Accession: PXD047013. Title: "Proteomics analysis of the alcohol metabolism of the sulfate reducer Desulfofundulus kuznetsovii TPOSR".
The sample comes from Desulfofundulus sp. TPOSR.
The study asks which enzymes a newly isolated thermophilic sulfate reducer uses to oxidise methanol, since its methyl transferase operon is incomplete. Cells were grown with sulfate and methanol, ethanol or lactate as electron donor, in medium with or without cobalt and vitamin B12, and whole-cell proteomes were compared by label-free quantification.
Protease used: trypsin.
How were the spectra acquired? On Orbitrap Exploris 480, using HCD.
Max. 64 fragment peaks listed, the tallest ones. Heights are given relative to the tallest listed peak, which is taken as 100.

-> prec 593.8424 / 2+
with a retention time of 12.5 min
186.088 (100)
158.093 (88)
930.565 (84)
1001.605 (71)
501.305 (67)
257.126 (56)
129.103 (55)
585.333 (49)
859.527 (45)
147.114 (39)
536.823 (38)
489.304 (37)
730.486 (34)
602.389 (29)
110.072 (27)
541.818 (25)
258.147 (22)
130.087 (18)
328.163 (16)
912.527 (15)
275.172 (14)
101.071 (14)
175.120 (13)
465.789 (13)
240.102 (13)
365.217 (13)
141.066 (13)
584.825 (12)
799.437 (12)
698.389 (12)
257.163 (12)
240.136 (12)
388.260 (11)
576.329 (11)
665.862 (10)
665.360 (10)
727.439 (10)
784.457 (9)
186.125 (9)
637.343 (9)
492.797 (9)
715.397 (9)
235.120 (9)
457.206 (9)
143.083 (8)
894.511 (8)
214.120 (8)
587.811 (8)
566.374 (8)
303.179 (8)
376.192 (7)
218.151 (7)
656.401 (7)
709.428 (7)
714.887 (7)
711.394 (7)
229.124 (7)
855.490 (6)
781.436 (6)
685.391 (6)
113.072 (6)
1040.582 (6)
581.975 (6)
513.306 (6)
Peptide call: NAAAEKITLQK - 0.90
Mods: none | Formula: C51H91N15O17 | Theoretical neutral mass: 1185.6717 Da | Mass error: -1.3 ppm | Bond coverage: 10 of 10 | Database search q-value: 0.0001 | Precursor neutral mass: 1185.670 Da | Order taken from the database: none
Peak labels: {"Imm-Q": 101.071, "y(1)-H2O": 129.103, "y(1)-NH3": 130.087, "internal-AA": 143.083, "y(1)": 147.114, "a(2)": 158.093, "b(2)": 186.088, "internal-AAA": 214.120, "b(3)-NH3": 240.102, "b(3)": 257.126, "y(2)-H2O": 257.163, "y(2)-NH3": 258.147, "y(2)": 275.172, "b(4)": 328.163, "y(3)": 388.260, "b(5)": 457.206, "y(8)++": 465.789, "y(4)": 489.304, "y(9)-NH3++": 492.797, "y(9)++": 501.305, "y(10)++": 536.823, "precursor-NH3++": 585.333, "y(5)": 602.389, "b(7)": 698.389, "y(6)": 730.486, "b(8)": 799.437, "y(7)": 859.527, "b(9)-H2O": 894.511, "b(9)": 912.527, "y(8)": 930.565, "y(9)": 1001.605, "b(10)": 1040.582}